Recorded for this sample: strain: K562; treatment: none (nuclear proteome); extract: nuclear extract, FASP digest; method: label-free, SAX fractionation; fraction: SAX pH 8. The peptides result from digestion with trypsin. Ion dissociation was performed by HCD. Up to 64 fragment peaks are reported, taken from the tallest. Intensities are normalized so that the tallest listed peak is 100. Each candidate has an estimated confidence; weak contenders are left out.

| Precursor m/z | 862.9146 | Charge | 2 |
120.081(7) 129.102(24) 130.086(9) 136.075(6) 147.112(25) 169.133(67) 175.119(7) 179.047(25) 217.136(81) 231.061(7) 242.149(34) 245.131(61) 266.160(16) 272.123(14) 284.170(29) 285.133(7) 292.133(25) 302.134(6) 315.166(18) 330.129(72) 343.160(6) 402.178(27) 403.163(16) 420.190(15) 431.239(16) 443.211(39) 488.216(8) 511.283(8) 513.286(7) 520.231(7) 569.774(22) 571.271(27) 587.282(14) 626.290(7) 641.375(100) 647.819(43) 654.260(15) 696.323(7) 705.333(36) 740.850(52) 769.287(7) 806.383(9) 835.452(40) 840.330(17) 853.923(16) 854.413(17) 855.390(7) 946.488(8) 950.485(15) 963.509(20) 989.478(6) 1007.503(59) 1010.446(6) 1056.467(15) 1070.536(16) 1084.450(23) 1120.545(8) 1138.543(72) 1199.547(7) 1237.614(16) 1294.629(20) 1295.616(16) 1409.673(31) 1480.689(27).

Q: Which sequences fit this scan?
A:
1) LMAN[Deamidated]GVMGDGHPLFHK | 99%

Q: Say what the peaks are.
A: 147.112 is y1, 284.170 is y2, 431.239 is y3, 641.375 is y5, 835.452 is y7, 950.485 is y8, 1007.503 is y9, 1138.543 is y10, 569.774 is y10(2+), 1237.614 is y11, 1294.629 is y12, 647.819 is y12(2+), 1409.673 is y13, 705.333 is y13(2+), 1480.689 is y14, 740.850 is y14(2+), 245.131 is b2, 488.216 is b5, 587.282 is b6, 1084.450 is b11, 129.102 is y1-H2O, 130.086 is y1-NH3, 266.160 is y2-H2O, 696.323 is y13-H2O(2+), 217.136 is a2, 272.123 is internal-N[Deamidated]GV, 285.133 is internal-FH, 343.160 is internal-AN[Deamidated]GV, 403.163 is internal-N[Deamidated]GVM, 120.081 is imm(F)

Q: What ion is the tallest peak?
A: Assignment for m/z 641.375: y5, i.e. the last 5 residues (PLFHK), charge 1+.

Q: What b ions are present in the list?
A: b2, b5, b6 and b11.

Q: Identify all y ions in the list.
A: y1, y2, y3, y5, y7, y8, y9, y10, y11, y12, y13 and y14.